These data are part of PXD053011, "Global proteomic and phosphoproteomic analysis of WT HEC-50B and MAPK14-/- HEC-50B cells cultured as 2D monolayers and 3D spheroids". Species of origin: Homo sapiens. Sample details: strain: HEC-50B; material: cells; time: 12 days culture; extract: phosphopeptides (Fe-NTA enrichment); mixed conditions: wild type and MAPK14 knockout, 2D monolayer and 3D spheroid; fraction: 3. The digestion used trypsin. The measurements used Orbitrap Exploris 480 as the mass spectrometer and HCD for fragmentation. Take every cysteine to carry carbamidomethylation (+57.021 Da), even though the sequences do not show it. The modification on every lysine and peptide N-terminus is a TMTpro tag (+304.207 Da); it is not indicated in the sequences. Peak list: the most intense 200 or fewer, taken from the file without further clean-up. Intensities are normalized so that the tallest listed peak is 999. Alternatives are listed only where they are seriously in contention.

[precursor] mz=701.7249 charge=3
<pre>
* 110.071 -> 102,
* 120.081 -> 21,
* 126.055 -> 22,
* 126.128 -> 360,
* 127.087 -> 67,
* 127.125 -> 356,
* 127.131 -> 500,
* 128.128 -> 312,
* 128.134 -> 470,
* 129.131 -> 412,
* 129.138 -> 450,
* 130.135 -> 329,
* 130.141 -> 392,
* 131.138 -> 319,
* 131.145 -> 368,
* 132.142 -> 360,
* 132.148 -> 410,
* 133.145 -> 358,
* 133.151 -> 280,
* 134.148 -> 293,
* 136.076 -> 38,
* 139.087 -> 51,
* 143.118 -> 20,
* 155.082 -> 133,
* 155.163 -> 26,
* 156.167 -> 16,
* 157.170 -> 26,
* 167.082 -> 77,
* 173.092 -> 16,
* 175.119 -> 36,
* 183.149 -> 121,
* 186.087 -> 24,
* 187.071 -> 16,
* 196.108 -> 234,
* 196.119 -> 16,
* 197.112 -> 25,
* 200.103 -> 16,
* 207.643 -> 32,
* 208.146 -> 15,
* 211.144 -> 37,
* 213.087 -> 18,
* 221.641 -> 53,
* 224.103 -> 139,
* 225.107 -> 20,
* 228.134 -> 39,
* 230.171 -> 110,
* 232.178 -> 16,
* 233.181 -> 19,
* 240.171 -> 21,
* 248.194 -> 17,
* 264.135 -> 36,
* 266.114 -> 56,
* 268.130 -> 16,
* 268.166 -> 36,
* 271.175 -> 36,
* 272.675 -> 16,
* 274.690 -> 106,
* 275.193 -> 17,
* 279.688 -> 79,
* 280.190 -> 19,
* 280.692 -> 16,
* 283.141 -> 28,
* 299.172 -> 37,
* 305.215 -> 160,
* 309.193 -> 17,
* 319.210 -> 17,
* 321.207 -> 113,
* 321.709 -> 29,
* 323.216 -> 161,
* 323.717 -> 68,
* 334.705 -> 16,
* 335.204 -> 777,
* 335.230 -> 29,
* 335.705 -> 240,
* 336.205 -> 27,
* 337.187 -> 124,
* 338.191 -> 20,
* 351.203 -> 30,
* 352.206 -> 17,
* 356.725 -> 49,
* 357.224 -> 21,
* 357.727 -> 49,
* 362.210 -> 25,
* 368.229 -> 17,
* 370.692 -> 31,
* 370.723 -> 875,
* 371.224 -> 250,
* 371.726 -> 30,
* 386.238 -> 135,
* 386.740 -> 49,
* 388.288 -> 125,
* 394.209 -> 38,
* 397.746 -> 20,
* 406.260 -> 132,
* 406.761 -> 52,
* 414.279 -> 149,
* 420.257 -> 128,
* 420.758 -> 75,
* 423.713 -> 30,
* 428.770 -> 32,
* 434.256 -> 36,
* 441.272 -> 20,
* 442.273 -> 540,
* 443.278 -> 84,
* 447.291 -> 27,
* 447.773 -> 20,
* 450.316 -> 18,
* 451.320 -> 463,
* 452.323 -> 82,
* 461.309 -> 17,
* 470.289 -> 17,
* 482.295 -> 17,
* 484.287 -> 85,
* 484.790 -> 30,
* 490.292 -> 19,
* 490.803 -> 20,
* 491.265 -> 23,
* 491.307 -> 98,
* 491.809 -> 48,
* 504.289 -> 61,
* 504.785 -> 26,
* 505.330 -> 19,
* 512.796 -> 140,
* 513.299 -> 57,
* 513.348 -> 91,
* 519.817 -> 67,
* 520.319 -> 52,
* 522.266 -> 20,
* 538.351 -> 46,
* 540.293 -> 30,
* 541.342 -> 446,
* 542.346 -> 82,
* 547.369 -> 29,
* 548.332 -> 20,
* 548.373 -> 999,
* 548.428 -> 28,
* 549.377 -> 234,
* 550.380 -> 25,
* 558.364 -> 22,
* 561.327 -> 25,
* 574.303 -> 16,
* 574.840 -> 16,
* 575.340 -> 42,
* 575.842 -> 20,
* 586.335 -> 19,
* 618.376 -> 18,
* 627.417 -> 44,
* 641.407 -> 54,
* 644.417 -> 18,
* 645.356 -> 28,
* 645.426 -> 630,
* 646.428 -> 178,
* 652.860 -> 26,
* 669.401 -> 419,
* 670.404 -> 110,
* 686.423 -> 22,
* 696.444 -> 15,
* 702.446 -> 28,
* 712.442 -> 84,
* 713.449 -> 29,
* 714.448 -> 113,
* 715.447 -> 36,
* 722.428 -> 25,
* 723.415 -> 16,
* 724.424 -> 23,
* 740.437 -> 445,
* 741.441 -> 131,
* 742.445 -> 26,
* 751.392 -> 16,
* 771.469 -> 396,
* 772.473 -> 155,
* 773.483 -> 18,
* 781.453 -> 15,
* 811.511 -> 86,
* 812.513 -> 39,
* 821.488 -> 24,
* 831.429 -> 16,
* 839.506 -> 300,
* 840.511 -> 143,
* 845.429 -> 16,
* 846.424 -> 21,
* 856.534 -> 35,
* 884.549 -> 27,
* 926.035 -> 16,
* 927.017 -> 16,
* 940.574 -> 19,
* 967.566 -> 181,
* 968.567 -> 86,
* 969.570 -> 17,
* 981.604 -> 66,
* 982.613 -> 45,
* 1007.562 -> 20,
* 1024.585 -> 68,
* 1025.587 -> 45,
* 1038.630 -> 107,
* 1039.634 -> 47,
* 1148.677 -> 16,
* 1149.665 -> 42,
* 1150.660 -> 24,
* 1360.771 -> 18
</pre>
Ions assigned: y2 = 548.373; b4 2+ = 370.723; b3 2+ = 335.204; y3 = 645.426; b1 = 442.273; reporter ion = 127.131; reporter ion = 128.134; y1 = 451.320; reporter ion = 129.138; b2 = 541.342; b4 = 740.437; b3 = 669.401; reporter ion = 129.131; reporter ion = 132.148; y5-H3PO4 = 771.469; reporter ion = 130.141; reporter ion = 131.145; reporter ion = 126.128; reporter ion = 132.142; reporter ion = 133.145; reporter ion = 127.125; reporter ion = 130.135; reporter ion = 131.138; reporter ion = 128.128; b5 = 839.506; reporter ion = 134.148; reporter ion = 133.151; b4 2+ M+1 = 371.224; b3 2+ M+1 = 335.705; y2 M+1 = 549.377; b6 = 967.566; y3 M+1 = 646.428; y3 2+ = 323.216; whole tag = 305.215; y5-H3PO4 M+1 = 772.473; a1 = 414.279; b5 M+1 = 840.511; b7 2+ = 512.796; y5-H3PO4 2+ = 386.238; internal-GP = 155.082; b4 M+1 = 741.441; b5 2+ = 420.257; internal-PL-CO = 183.149; y4-H3PO4 = 714.448; b3 M+1 = 670.404; y8-H3PO4 = 1038.630; y2 2+ = 274.690; immonium H = 110.071; y7-H3PO4 2+ = 491.307; a2 = 513.348; b6 M+1 = 968.567; a5 = 811.511; b6 2+ = 484.287; b1 M+1 = 443.278; a4 = 712.442; b2 M+1 = 542.346; y1 M+1 = 452.323; b5 2+ M+1 = 420.758; y3 2+ M+1 = 323.717; b7 = 1024.585; y8-H3PO4 2+ = 519.817; internal-GP-CO = 127.087; y7-H3PO4 = 981.604; b7-NH3 2+ = 504.289; b7 2+ M+1 = 513.299; a3 = 641.407; b1 2+ = 221.641; y8-H3PO4 2+ M+1 = 520.319; y4-H3PO4 2+ = 357.727; y5-H3PO4 2+ M+1 = 386.740; y7-H3PO4 2+ M+1 = 491.809; y8-H3PO4 M+1 = 1039.634; b7 M+1 = 1025.587; y7-H3PO4 M+1 = 982.613; y3-H2O = 627.417; a5 M+1 = 812.513; internal-VQ = 228.134; internal-VQA = 299.172; internal-PL = 211.144; y4-H3PO4 M+1 = 715.447; internal-GPL = 268.166; b2 2+ = 271.175; b6 2+ M+1 = 484.790; y7 2+ = 540.293; b4 2+ M+2 = 371.726; a4 M+1 = 713.449; internal-QGP = 283.141; y6-H3PO4 = 884.549; b3 2+ M+2 = 336.205; b4 M+2 = 742.445; y2 M+2 = 550.380; b8 2+ = 561.327; b4-H2O = 722.428; b4-NH3 2+ = 362.210; b5-H2O = 821.488; internal-QG = 186.087; b7-NH3 = 1007.562; y5-H3PO4 M+2 = 773.483; b11-H3PO4 = 1360.771; y2 2+ M+1 = 275.193; b6 M+2 = 969.570; internal-QA = 200.103; b4-NH3 = 723.415
Best candidate: HVQAVQGPLGS[Phospho]PPK - 0.99
Mods: phosphorylation on S11 | Chemical formula: C79[13C]14H154N21[15N]4O27P | Calculated mass: 2102.1535 Da | Matched intensity: 85% | Protein's organism: Homo sapiens | Precursor neutral mass: 2102.153 Da